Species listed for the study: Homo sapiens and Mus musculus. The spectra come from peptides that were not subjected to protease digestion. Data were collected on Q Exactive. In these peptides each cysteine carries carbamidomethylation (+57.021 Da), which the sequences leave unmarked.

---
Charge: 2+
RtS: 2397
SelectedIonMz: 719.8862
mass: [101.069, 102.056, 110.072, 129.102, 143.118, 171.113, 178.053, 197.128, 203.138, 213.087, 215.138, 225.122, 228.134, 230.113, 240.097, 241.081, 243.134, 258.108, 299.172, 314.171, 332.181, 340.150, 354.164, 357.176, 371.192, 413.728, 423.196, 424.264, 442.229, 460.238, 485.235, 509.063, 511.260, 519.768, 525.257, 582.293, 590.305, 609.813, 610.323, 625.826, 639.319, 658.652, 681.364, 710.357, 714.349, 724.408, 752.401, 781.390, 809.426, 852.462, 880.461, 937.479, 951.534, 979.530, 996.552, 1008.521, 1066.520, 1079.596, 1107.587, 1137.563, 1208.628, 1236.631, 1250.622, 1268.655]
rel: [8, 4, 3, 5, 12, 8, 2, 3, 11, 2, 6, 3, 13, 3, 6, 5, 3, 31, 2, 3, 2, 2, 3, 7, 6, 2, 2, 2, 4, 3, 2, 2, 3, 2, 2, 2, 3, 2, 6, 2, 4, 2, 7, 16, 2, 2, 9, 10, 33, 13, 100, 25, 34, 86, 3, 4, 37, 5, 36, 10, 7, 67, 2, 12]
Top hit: AVPRGEAAGAVQELA (99%)
PTMs: none
Chemical formula: C61H103N19O21
Calculated monoisotopic mass: 1437.7576 Da
Explained intensity: 79%
Cleavages seen: 10 of 14
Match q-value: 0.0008
Residues the ladder does not order: A1-V2, P3-R4, G5-E6, L14-A15
Interpreted peaks:
imm Q	101.069
imm E	102.056
a2	143.118
b2	171.113
int VP	197.128
y2	203.138
int EL-CO	215.138
int EL-H2O	225.122
int VQ	228.134
int QE-CO	230.113
int QE-H2O	240.097
int EL	243.134
int QE	258.108
int AVQ	299.172
y3-H2O	314.171
y3	332.181
int VQE	357.176
int QEL	371.192
b4	424.264
y4-H2O	442.229
y4	460.238
int PRGEA	511.260
int PRGEAA	582.293
b13-H2O 2+	609.813
b6	610.323
y13-H2O 2+	625.826
b7	681.364
a8	724.408
b8	752.401
b9	809.426
a10	852.462
b10	880.461
a11	951.534
b11	979.530
a12	1079.596
b12	1107.587
a13	1208.628
b13	1236.631
y13	1268.655